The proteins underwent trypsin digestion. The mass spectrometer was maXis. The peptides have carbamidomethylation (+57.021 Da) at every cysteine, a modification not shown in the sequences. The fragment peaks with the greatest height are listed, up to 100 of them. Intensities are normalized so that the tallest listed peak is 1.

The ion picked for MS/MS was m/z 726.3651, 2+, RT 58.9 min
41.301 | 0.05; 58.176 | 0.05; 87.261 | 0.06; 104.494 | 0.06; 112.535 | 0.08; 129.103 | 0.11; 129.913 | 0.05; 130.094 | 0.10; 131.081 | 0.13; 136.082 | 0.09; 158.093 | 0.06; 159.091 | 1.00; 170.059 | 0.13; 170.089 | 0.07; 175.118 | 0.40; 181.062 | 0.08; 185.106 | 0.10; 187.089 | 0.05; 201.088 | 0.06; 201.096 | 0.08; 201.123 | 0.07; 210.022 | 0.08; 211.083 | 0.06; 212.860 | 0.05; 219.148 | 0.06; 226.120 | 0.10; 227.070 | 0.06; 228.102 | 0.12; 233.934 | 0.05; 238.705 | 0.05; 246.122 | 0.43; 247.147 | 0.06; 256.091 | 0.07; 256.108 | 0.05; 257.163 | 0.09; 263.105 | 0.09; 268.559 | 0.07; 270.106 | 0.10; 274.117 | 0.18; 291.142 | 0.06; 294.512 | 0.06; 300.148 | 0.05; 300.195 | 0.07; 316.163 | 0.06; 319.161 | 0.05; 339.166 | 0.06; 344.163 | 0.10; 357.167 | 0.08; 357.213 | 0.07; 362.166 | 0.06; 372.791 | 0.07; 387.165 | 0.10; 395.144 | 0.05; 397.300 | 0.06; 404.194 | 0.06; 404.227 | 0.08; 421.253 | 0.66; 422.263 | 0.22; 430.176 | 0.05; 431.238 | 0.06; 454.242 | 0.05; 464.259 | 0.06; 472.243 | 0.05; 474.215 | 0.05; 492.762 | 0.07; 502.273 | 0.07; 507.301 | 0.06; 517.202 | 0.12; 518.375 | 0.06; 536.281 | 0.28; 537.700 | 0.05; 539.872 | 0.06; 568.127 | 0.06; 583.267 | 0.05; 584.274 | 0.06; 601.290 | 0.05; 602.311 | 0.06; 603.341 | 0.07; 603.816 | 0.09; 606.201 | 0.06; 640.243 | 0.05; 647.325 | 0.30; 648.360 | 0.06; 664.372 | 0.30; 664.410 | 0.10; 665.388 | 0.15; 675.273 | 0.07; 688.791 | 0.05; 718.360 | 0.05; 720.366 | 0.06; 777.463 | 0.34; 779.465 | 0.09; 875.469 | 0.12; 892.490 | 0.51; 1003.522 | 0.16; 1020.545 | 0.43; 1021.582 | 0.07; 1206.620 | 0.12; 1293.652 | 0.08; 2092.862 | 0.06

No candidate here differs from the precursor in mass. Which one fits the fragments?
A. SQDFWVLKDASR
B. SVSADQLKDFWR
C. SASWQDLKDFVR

C fits best. Matched b and y ions by option: 1 for A, 1 for B and 12 for C.

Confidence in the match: 0.99
Fragment ions:
131.081  a2
158.093  y1-NH3
159.091  immonium W
175.118  y1
228.102  b3-H2O
246.122  internal SW-CO
256.108  internal SW-H2O
257.163  y2-NH3
274.117  internal SW
357.213  internal DLK
404.227  y3-NH3
421.253  y3
517.202  internal SWQD
536.281  y4
603.816  y9 2+
647.325  y10 2+
664.372  y5
675.273  b6
777.463  y6
875.469  y7-NH3
892.490  y7
1003.522  y8-NH3
1020.545  y8
1206.620  y9
1293.652  y10